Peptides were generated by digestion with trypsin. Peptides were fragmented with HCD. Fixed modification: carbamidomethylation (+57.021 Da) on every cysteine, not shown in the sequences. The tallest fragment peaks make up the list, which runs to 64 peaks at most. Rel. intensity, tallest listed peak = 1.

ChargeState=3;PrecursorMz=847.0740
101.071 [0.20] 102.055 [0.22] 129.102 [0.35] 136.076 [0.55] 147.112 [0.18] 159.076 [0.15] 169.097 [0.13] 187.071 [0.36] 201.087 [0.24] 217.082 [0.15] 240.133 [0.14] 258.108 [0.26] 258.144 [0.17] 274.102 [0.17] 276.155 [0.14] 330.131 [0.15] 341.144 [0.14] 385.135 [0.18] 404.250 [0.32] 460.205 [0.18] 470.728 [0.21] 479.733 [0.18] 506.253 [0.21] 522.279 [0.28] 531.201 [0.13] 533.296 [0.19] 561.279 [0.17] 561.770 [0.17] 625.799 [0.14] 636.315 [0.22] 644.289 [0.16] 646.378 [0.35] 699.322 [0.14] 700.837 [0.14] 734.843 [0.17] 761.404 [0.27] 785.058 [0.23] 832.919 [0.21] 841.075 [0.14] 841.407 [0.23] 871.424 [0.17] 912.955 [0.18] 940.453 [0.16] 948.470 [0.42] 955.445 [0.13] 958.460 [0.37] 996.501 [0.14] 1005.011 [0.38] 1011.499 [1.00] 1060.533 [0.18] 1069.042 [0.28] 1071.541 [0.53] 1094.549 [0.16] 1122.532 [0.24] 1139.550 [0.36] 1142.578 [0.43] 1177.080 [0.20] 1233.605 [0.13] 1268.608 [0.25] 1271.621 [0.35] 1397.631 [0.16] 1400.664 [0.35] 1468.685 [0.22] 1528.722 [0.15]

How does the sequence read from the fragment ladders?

Given a precursor m/z of 847.0740 and a charge of 3+, the neutral mass equals 2538.200 Da.

In the y series, reading runs from the C-terminus and begins at water plus a proton (19.018):
y1 147.112: +128.094 = K
y2 276.155: +129.043 = E
y3 404.250: +128.095 = K
y4 533.296: +129.046 = E
y5 646.378: +113.082 = L/I
y6 761.404: +115.026 = D
y8 1011.499: +250.095 = a gap that may be S + Y (this step gives no order)
y9 1139.550: +128.051 = Q
y10 1268.608: +129.058 = E
y11 1397.631: +129.023 = E
y12 1468.685: +71.054 = A
Last y ion to MH+: 1070.52 = a stretch that the mass alone does not identify

The b series is read from the N-terminus and starts from a proton (1.007):
b? 187.071: +186.064 = a gap that may be W, or A + D, or E + G (this step gives no order)
b? 274.102: +87.031 = S
b? 531.201: +257.099 = a gap that may be A + W, or C(+57.02) + P, or E + Q (this step gives no order)
b? 644.289: +113.088 = L/I
b? 871.424: +227.135 = a gap that may be A + R, or L/I + N, or Q + V (this step gives no order)
b? 958.460: +87.036 = S
b? 1071.541: +113.081 = L/I
b? 1142.578: +71.037 = A
b? 1271.621: +129.043 = E
b? 1400.664: +129.043 = E
b? 1528.722: +128.058 = Q

Sequence with mass gaps: [gap 186.064]S[gap 257.099]L[gap 227.135]SLAEEQ[gap 250.095]DLEKEK. Mass does not tell L from I, so L stands for either.

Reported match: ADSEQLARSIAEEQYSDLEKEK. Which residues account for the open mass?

186.064 Da is AD, whose residues add up to 186.064.
257.099 Da is EQ, whose residues add up to 257.101.
227.135 Da is AR, whose residues add up to 227.138.
250.095 Da is YS, whose residues add up to 250.095.
Whole peptide: calculated 2538.209 Da, measured 2538.200.

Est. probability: 99%
Explained peaks:
101.071: imm. Q
102.055: imm. E
129.102: y1-18
136.076: imm. Y
147.112: y1
159.076: a2
187.071: b2
201.087: int(AE)
217.082: int(SE)
258.108: int(EQ)
258.144: y2-18
274.102: b3
276.155: y2
330.131: int(AEE)
385.135: b4-18
404.250: y3
470.728: b9-18^2
479.733: b9^2
506.253: y8^2
531.201: b5
533.296: y4
561.279: y9-18^2
561.770: y9-17^2
625.799: y10-18^2
636.315: b12^2
644.289: b6
646.378: y5
699.322: y11^2
700.837: b13^2
734.843: y12^2
761.404: y6
785.058: y20^3
841.075: precursor-18^3
841.407: precursor-17^3
871.424: b8
912.955: y15^2
940.453: b9-18
948.470: y16^2
958.460: b9
996.501: y17-17^2
1005.011: y17^2
1011.499: y8
1060.533: y18-17^2
1069.042: y18^2
1071.541: b10
1122.532: y9-17
1139.550: y9
1142.578: b11
1177.080: y20^2
1268.608: y10
1271.621: b12
1397.631: y11
1400.664: b13
1468.685: y12
1528.722: b14